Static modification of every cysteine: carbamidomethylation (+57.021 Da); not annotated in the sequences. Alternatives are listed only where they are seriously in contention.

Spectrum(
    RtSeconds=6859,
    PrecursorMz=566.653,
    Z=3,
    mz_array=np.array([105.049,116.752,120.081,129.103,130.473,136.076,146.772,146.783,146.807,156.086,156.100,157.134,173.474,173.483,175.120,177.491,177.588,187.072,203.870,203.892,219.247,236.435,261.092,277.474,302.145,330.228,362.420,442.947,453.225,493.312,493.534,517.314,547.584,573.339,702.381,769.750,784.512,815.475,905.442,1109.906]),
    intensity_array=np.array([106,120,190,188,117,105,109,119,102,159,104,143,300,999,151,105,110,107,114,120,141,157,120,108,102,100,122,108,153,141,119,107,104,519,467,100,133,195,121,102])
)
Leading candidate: EGLLLAASQLEGIVER, good, 90%
Molecular formula: C74H128N20O25; Cleavages seen: 5 of 15; Source protein: Methyl-accepting chemotaxis protein (DVU_0608, Q72EH0); Location: 392-407; Taxon: Nitratidesulfovibrio vulgaris; Observed mass: 1696.937 Da; Residues whose order the peaks leave open: E1-G2, L3-Q9, G12-E15
Interpreted peaks:
y1 175.120
b2 187.072
y5 573.339
y6 702.381
y7 815.475

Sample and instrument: Organism of origin: Nitratidesulfovibrio vulgaris str. Hildenborough. Sample details: strain: Hildenborough DSM 644; material: whole cell pellet; treatment: no sulfamethoxazole; dose: 0 µM; medium: hydrogen, acetate, sulfate; time: day 31, late stationary phase; extract: tryptic digest of crude extract. Digested with trypsin. The instrument in this experiment was Orbitrap Fusion; ions were fragmented by HCD.